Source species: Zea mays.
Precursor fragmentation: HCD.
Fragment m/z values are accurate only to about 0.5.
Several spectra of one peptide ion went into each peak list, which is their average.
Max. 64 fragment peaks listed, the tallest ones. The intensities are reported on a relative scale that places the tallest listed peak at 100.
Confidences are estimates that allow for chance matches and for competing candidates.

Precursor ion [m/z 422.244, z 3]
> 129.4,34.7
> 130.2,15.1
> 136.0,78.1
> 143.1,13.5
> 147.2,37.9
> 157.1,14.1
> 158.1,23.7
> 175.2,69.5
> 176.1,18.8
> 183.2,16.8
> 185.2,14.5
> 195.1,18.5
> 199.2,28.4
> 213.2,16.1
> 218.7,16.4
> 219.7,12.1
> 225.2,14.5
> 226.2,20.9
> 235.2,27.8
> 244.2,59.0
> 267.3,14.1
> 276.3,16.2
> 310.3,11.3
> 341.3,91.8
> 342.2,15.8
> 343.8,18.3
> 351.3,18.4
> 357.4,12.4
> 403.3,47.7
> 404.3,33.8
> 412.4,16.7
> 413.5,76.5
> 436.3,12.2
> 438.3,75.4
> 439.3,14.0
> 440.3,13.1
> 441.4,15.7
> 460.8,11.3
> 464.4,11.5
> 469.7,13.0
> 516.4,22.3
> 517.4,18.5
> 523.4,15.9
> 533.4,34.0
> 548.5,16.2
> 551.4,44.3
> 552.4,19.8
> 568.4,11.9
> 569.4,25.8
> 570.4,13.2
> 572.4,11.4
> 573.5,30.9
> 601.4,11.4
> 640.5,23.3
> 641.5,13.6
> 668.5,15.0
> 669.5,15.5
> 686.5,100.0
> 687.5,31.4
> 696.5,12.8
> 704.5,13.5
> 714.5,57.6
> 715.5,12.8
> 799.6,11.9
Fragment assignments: 147.2 y1, 244.2 y2, 341.3 y3, 438.3 y4, 714.5 y6, 351.3 b3, 464.4 b4, 226.2 y2-H2O, 436.3 a4, 551.4 y5 or b5, 136.0 Imm-Y, 439.3 y4 isotope, 715.5 y6 isotope
Interpretation: RHGLSYIPPPK 0.99
Explained intensity: 32%
Bonds covered: 7 of 10
Order not fixed by the main ion series: R1-G3, Y6-I7